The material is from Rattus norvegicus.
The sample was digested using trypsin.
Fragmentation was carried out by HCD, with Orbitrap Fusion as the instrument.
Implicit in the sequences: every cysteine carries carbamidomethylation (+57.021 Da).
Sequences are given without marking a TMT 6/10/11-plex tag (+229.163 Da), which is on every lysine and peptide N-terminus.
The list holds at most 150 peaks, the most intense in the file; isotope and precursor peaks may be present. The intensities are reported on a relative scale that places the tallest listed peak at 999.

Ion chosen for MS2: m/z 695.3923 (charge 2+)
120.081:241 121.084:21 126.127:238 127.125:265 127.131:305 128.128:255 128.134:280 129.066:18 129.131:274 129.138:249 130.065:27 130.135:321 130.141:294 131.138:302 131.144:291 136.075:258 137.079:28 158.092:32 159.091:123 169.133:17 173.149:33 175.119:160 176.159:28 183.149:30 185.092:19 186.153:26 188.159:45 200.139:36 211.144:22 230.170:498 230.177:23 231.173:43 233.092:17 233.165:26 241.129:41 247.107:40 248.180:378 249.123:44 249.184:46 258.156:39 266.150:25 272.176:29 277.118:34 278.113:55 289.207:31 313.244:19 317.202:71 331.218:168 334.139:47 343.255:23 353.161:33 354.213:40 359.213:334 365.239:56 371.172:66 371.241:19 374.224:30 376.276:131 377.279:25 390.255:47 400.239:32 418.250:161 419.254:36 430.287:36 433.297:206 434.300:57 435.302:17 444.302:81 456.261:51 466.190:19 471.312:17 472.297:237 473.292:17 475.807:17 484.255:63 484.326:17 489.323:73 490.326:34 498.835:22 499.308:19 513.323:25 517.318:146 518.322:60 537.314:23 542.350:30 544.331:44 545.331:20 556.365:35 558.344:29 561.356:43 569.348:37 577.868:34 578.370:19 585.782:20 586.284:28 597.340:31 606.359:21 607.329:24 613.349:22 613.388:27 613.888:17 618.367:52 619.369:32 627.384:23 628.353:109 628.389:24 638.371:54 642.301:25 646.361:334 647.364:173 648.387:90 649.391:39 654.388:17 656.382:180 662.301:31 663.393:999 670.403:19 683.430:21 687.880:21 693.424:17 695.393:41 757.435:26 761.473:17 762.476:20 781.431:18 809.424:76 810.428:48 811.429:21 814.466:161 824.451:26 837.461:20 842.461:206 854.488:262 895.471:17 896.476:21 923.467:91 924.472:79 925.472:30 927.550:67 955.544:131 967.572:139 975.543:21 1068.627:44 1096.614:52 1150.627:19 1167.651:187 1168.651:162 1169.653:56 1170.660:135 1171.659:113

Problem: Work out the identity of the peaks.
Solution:
- 126.13: reporter ion
- 127.13: reporter ion
- 127.13: reporter ion
- 128.13: reporter ion
- 128.13: reporter ion
- 129.13: reporter ion
- 129.14: reporter ion
- 130.14: reporter ion
- 130.14: reporter ion
- 131.14: reporter ion
- 131.14: reporter ion
- 158.09: y1-17
- 159.09: immonium W
- 175.12: y1
- 230.17: intact tag
- 231.17: intact tag+i
- 258.16: y2-64
- 266.15: y4-17^2
- 331.22: a1
- 353.16: internal-PSW-18
- 359.21: b1
- 371.17: internal-PSW
- 371.24: y3-64
- 444.30: a2
- 472.30: b2
- 484.26: internal-LPSW
- 484.33: y4-64
- 569.35: b3
- 597.34: internal-PSWIL
- 628.39: a4
- 638.37: b4-18
- 656.38: b4
- 663.39: precursor-64^2
- 670.40: y5-64
- 695.39: precursor^2
- 757.44: y6-64
- 814.47: a5
- 824.45: b5-18
- 842.46: b5
- 854.49: y7-64
- 927.55: a6
- 955.54: b6
- 967.57: y8-64
- 1068.63: b7

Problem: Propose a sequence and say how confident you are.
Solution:
- ELPSWILM(ox)R [0.99]

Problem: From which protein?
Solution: ATP synthase F(0) complex subunit f, mitochondrial (Atp5mf, D3ZAF6), residues 19 to 27; number of other genes with the same peptide: 2.

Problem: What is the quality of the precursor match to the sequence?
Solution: Theory gives m/z 695.3917; the error is then +0.8 ppm.